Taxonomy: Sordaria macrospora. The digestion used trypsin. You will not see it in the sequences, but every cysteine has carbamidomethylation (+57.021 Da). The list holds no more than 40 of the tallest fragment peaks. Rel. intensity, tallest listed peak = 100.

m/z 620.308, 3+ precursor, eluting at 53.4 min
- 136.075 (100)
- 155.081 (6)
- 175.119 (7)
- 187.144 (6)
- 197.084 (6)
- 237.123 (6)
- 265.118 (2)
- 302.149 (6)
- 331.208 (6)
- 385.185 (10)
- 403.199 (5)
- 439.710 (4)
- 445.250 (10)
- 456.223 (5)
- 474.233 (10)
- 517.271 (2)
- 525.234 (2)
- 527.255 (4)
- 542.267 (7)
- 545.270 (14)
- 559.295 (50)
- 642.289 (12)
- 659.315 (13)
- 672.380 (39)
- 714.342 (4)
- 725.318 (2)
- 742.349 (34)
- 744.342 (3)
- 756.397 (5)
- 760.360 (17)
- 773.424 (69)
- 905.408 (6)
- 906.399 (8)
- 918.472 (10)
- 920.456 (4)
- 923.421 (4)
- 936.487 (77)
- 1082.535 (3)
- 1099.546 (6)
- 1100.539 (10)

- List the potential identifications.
  - PGFTAANTYYTLNNGVR | 0.99

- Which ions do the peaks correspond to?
  136.075 imm. Y | 155.081 b2 | 175.119 y1 | 237.123 int(TY-28) | 265.118 int(TY) | 302.149 b3 | 331.208 y3 | 385.185 b4-18 | 403.199 b4 | 445.250 y4 | 456.223 b5-18 | 474.233 b5 | 527.255 b6-18 | 542.267 y5-17 | 545.270 b6 | 559.295 y5 | 642.289 b7-17 | 659.315 b7 | 672.380 y6 | 742.349 b8-18 | 756.397 y7-17 | 760.360 b8 | 773.424 y7 | 905.408 b9-18 | 906.399 b9-17 | 918.472 y8-18 | 923.421 b9 | 936.487 y8 | 1082.535 y9-17 | 1099.546 y9

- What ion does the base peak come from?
  At m/z 136.075 the ion is imm. Y, which denotes the immonium ion of tyrosine.